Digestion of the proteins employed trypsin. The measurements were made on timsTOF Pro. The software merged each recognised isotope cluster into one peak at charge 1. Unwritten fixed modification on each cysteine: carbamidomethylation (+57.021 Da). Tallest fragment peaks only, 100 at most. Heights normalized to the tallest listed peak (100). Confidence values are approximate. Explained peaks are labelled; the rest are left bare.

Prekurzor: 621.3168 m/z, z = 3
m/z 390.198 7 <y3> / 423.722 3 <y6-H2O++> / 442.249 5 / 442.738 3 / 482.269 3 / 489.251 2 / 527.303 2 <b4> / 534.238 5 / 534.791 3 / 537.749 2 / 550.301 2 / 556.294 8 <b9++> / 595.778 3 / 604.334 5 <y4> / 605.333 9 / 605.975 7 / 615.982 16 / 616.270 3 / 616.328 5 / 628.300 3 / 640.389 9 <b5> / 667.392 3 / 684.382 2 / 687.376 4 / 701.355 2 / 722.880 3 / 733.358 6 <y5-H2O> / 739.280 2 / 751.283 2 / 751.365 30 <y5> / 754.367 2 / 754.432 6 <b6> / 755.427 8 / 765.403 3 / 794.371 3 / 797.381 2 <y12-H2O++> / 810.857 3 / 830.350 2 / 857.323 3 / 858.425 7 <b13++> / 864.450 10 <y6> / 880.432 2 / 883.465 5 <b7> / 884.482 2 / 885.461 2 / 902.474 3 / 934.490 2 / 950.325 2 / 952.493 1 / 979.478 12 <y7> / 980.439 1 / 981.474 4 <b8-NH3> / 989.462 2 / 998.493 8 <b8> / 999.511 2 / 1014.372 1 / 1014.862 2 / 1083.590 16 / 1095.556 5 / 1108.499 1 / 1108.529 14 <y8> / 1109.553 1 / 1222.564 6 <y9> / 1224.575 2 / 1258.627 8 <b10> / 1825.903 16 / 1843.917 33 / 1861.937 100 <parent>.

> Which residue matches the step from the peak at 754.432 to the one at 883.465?
Observed 129.033, residue mass 129.043, matched to glutamate (E).

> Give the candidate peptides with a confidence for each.
IHYLLNEDIM(+15.99)K(+86.04)NEK
Confidence: 90%

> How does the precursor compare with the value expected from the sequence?
Calculation gives m/z 621.3170, hence an error of -0.3 ppm.

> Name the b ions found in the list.
b4, b5, b6, b7, b8, b9, b10 and b13.